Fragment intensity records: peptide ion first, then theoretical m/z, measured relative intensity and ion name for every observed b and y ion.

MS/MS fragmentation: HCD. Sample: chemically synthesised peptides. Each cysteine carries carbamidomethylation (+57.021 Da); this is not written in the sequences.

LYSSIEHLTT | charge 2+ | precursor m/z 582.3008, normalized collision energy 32
887.45(100) y8
277.15(49) b2
471.26(29) y4
1050.51(21) y9
830.40(20) b7
800.41(18) y7
120.07(15) y1
600.30(15) y5
713.38(11) y6
221.11(9) y2
364.19(9) b3
943.49(5) b8

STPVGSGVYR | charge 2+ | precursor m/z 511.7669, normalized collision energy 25
417.73(100) y8 2+
638.33(19) y6
834.45(18) y8
189.09(6) b2
737.39(5) y7
494.27(2) y4
581.30(2) y5
468.25(1) y9 2+

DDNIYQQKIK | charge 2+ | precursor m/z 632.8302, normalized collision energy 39
345.10(100) b3
231.06(83) b2
807.47(77) y6
147.11(44) y1
388.29(31) y3
260.20(25) y2
516.35(19) y4
644.41(18) y5
458.19(16) b4
920.56(12) y7
404.24(5) y6 2+
621.25(3) b5
1034.60(3) y8
460.78(2) y7 2+
517.80(2) y8 2+
749.31(2) b6

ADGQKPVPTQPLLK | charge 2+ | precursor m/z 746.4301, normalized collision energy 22
992.61(100) y9
653.40(62) y12 2+
796.49(30) y7
372.15(29) b4
470.33(20) y4
696.37(19) b7
500.25(17) b5
1022.53(12) b10
560.86(11) y10 2+
616.84(8) b12 2+
260.20(6) y2
673.38(6) b13 2+
1232.66(6) b12
1345.75(6) b13
147.11(5) y1
560.29(4) b11 2+
1120.71(4) y10
511.77(3) b10 2+